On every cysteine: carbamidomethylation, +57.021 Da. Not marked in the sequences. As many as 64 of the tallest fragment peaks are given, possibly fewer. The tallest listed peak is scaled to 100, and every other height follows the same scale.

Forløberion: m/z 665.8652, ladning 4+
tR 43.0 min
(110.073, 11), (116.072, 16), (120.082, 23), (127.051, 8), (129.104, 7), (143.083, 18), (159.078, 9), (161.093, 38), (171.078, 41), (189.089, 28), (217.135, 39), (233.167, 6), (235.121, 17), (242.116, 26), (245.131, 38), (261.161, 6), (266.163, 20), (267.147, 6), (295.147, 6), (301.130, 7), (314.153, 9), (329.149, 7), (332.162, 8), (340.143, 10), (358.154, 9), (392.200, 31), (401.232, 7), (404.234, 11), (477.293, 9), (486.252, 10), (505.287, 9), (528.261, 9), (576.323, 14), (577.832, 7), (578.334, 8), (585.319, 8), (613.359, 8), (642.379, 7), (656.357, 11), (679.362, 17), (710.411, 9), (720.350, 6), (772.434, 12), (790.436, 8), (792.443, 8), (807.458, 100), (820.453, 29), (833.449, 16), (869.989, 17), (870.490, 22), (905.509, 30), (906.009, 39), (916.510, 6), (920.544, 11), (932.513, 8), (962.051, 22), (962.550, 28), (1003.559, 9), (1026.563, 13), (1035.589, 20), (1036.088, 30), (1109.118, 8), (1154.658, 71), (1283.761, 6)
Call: TSASPFFLAVGYHKPHIPFRYPK 0.99
Modified residues: none | Calculated mass: 2659.4063 Da | Precursor mass error: +9.5 ppm | Bonds covered: 11 of 22 | Taxon: Homo sapiens | Neutral mass: 2659.432 Da | Stretches of unproven order: T1-S2, A3-P5, G11-K14, P15-H16, F19-K23
Ions assigned: Imm-H 110.07; Imm-F 120.08; y1-H2O 129.10; int SA 159.08; a2 161.09; b2-H2O 171.08; b2 189.09; int PF-CO 217.14; int FL-CO 233.17; int PH 235.12; b3-H2O 242.12; int PF 245.13; int FL 261.16; int HK 266.16; int FF 295.15; int YH 301.13; int SPF-H2O 314.15; b4-H2O 329.15; int SPF 332.16; int GYH 358.15; int PFF 392.20; int PFR 401.23; y6^2 404.23; int GYHK 486.25; int PFFL 505.29; int PFFLA 576.32; y9^2 577.83; y9^2+i 578.33; y5 710.41; y6-NH3 790.44; y6 807.46; y13^2 820.45; y14^2 869.99; y14^2+i 870.49; y15^2 905.51; y15^2+i 906.01; y7 920.54; y16^2 962.05; y16^2+i 962.55; y17^2 1035.59; y17^2+i 1036.09; y18^2 1109.12; y9 1154.66

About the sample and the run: Sample organism: Homo sapiens. Cleaved with trypsin. The experiment used HCD for fragmentation.